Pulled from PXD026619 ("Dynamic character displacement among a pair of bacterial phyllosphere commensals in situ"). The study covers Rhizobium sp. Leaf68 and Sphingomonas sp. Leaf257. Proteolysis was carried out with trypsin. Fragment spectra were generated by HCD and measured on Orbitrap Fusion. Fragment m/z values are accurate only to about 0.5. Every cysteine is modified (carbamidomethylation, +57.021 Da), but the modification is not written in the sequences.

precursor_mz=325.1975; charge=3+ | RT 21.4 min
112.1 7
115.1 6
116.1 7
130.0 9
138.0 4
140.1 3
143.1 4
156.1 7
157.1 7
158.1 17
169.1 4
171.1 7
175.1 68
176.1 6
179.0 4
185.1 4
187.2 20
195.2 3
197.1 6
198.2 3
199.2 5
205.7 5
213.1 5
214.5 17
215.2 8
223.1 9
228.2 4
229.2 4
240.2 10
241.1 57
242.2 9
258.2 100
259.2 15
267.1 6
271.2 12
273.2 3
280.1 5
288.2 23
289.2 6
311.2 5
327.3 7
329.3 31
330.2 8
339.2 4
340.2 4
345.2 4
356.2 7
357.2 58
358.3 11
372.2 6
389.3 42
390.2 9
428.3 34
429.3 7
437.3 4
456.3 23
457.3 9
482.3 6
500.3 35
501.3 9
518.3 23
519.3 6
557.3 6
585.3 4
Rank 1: TRVVETLR - firm
Molecular formula: C41H76N14O13 | Calculated mass: 972.5716 Da | Share of listed intensity explained: 59% | Bond coverage: 6 of 7 | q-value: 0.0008 | From protein: Phage holin family protein (N4G62_00820, A0ABU5LKX0) | Position in protein: 2-9 | Neutral mass: 972.571 Da | Residues whose order the peaks leave open: T1-R2
Peak annotations:
112.1 7 ?
115.1 6 ?
116.1 7 ?
130.0 9 ?
138.0 4 ?
140.1 3 ?
143.1 4 ?
156.1 7 ?
157.1 7 ?
158.1 17 y1-NH3+
169.1 4 ?
171.1 7 ?
175.1 68 y1+
176.1 6 ?
179.0 4 ?
185.1 4 ?
187.2 20 ?
195.2 3 ?
197.1 6 ?
198.2 3 ?
199.2 5 ?
205.7 5 ?
213.1 5 ?
214.5 17 ?
215.2 8 ?
223.1 9 ?
228.2 4 ?
229.2 4 ?
240.2 10 b2-H2O+
241.1 57 b2-NH3+
242.2 9 ?
258.2 100 b2+
259.2 15 ?
267.1 6 ?
271.2 12 y2-NH3+
273.2 3 ?
280.1 5 ?
288.2 23 y2+
289.2 6 ?
311.2 5 ?
327.3 7 ?
329.3 31 a3+
330.2 8 ?
339.2 4 b3-H2O+
340.2 4 ?
345.2 4 ?
356.2 7 ?
357.2 58 b3+
358.3 11 b3+ isotope
372.2 6 ?
389.3 42 y3+
390.2 9 y3+ isotope
428.3 34 ?
429.3 7 ?
437.3 4 ?
456.3 23 b4+
457.3 9 b4+ isotope
482.3 6 ?
500.3 35 ?
501.3 9 ?
518.3 23 y4+
519.3 6 y4+ isotope
557.3 6 ?
585.3 4 b5+